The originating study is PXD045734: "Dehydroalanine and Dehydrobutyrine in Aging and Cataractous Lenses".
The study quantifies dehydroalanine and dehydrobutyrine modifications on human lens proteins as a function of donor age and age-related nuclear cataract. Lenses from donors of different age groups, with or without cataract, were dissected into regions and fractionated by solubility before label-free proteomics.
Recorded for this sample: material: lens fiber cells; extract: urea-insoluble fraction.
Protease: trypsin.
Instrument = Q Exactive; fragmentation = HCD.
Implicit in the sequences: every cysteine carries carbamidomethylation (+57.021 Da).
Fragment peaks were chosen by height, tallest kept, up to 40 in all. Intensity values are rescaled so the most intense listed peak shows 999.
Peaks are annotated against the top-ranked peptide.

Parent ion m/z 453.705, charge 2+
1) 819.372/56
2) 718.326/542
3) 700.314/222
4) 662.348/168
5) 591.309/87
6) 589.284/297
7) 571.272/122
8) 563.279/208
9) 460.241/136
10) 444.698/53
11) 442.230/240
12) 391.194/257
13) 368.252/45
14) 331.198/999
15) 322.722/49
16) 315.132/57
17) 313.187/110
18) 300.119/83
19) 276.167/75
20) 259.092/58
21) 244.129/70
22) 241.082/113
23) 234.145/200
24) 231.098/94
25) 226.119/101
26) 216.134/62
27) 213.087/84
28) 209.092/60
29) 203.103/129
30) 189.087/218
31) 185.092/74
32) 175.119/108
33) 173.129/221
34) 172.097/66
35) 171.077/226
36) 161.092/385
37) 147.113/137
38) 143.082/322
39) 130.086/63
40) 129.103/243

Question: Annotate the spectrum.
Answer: {"y1": 147.113, "y2": 234.145, "y3": 331.198, "y4": 460.241, "y5": 589.284, "y6": 718.326, "y7": 819.372, "b2": 189.087, "y1-18": 129.103, "y1-17": 130.086, "y2-18": 216.134, "y3-18": 313.187, "y4-18": 442.230, "y5-18": 571.272, "y6-18": 700.314, "b2-18": 171.077, "b3-18": 300.119, "a2": 161.092, "precursor-18^2": 444.698, "int PS": 185.092, "int TE-28": 203.103, "int TE-18": 213.087, "int TE": 231.098, "int EE-18": 241.082, "int EE": 259.092}

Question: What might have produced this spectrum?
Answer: STEEEPSK (prob. 0.99)

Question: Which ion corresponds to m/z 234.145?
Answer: The ion y2 gives the peak at m/z 234.145; it corresponds to the last 2 residues (SK), charge 1+.

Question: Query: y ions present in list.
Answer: y1, y2, y3, y4, y5, y6 and y7.

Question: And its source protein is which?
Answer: Carbonic anhydrase 14 (CA14, Q9ULX7), residues 250 to 257.